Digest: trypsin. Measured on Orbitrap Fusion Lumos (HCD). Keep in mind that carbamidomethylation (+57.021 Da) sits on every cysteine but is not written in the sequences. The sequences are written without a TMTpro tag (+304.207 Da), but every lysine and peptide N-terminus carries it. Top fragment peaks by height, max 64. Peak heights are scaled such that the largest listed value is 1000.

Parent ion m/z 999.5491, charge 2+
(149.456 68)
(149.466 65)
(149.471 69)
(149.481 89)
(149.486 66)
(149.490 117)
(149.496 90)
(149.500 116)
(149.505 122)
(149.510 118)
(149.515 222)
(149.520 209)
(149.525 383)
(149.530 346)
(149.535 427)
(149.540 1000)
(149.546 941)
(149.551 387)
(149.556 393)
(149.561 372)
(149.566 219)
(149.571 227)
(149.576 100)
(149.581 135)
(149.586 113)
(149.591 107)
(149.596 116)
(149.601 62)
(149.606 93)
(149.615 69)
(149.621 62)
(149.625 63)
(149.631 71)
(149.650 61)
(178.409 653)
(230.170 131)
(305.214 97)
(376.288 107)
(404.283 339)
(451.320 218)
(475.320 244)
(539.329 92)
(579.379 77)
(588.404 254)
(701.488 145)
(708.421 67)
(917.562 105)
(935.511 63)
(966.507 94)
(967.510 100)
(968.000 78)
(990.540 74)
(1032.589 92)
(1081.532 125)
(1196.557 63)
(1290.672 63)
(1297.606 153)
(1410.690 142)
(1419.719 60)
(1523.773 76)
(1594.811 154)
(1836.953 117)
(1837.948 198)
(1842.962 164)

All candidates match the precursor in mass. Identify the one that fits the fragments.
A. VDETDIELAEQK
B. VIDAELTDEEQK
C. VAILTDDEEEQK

VAILTDDEEEQK, option C. The b and y ion matches total 7 for A, 7 for B and 18 for C.

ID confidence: almost certain
Fragment assignments: intact tag = 305.21, a1 = 376.29, b1 = 404.28, y1 = 451.32, b2 = 475.32, y2 = 579.38, b3 = 588.40, b4 = 701.49, y3 = 708.42, b6 = 917.56, y5 = 966.51, y5 iso1 = 967.51, parent-H2O²⁺ = 990.54, b7 = 1032.59, y6 = 1081.53, y7 = 1196.56, b9 = 1290.67, y8 = 1297.61, y9 = 1410.69, b10 = 1419.72, y10 = 1523.77, y11 = 1594.81